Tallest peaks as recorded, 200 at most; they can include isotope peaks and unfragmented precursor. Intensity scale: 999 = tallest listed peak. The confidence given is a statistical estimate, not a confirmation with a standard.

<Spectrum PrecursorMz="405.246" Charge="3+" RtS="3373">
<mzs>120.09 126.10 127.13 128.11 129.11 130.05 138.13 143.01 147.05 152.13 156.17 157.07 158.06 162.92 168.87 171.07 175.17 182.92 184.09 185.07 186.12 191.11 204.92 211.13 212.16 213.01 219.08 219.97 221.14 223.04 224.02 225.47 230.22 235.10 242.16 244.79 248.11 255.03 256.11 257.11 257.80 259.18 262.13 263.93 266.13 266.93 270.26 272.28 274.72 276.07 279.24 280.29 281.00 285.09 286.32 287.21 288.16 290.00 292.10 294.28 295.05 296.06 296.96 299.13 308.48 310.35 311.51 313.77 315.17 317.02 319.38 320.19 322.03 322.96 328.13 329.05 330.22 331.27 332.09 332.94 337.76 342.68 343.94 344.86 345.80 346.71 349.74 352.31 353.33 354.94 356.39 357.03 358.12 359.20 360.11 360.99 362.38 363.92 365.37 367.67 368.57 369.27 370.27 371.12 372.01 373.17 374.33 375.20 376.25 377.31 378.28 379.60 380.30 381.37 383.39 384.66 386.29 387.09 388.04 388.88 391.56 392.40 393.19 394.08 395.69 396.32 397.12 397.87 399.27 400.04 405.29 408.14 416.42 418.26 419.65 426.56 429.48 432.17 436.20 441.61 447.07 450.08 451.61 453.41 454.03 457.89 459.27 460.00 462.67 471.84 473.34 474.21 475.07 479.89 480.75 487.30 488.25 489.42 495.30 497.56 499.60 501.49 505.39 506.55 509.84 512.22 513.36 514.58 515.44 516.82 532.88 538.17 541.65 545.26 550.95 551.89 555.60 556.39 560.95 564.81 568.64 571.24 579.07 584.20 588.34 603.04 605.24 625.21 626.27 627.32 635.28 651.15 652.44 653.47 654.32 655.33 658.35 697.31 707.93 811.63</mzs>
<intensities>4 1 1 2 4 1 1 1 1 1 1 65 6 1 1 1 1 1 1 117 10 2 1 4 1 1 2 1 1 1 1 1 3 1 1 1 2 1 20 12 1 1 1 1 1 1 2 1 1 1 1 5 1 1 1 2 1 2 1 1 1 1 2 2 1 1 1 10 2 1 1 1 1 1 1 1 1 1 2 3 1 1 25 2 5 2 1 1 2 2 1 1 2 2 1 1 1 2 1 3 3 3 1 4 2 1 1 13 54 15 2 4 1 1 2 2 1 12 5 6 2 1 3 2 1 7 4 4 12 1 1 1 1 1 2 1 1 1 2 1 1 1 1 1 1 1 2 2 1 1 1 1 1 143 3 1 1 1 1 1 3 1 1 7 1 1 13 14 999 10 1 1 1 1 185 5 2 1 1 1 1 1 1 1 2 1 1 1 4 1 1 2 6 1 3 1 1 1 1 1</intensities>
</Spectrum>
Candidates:
1. LAAFGQLHK[TMT6plex], near certain, 99%
Share of listed intensity explained: 82%
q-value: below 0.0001
Protein match: Interleukin enhancer-binding factor 3 (ILF3, Q12906)
Protein's organism: Homo sapiens
Neutral mass: 1212.716 Da
Order taken from the database: F4-H8
Assigned peaks:
515.44	y7 2+
550.95	y8 2+
479.89	y6 2+
185.07	b2
157.07	a2
376.25	y1
343.94	y7 3+
256.11	b3
377.31	y1 M+1

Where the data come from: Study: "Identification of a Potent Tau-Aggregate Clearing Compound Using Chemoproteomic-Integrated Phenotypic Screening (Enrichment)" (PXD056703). The sample was sourced from Homo sapiens. Recorded for this sample: strain: SH-SY5Y; material: cell lysate; extract: streptavidin enrichment of probe-labelled proteins. Enzymatic digestion was performed using trypsin. The spectra come from Orbitrap Fusion Lumos, and fragmentation was by CID. MS2 resolution: low (0.5 m/z tolerance).